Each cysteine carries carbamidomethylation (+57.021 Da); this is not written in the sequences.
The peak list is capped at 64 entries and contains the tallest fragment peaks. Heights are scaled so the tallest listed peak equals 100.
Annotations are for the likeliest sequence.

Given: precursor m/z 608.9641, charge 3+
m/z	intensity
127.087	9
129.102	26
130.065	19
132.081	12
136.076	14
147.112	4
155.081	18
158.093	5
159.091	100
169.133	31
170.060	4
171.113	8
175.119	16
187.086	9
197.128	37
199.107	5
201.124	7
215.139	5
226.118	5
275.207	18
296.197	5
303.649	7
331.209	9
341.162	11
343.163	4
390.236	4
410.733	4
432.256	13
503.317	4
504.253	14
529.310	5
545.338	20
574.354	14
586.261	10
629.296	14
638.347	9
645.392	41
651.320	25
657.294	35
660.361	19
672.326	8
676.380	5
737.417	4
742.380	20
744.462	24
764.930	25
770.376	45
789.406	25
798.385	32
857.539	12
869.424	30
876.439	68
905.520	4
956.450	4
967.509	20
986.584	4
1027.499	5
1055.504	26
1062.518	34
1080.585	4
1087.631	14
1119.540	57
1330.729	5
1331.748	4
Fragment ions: 175.119: y1, 504.253: y4, 651.320: y5, 798.385: y6, 869.424: y7, 1055.504: y8, 586.261: b5, 657.294: b6, 770.376: b7, 956.450: b8, 1027.499: b9, 158.093: y1-NH3, 629.296: a6, 742.380: a7, 159.091: immonium W
Best candidate: ARDENAIWAFFNQSR (confidence 0.99)
Mods: none | Theoretical neutral mass: 1823.8703 Da | Error: +0.1 ppm | Intensity explained: 35% | Bond coverage: 8 of 14 | Neutral mass: 1823.870 Da | Order taken from the database: A1-N5, N12-S14
Further peaks fit a co-eluting peptide: SDLVFEDITKFPAVSR (3+, m/z 608.66): 432.256: y4, 529.310: y5, 676.380: y6, 905.520: y8

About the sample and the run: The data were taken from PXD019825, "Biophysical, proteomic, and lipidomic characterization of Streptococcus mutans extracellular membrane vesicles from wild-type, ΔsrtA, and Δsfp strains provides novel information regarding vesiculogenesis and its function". The sample was obtained from Streptococcus mutans serotype C. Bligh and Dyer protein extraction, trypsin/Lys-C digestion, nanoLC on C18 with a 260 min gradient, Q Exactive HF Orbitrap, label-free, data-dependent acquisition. Experimental condition: material: cytoplasmic membrane; medium: Terleckyj defined medium; genotype: srtA deletion. The sample was digested using trypsin. Source instrument: Q Exactive HF.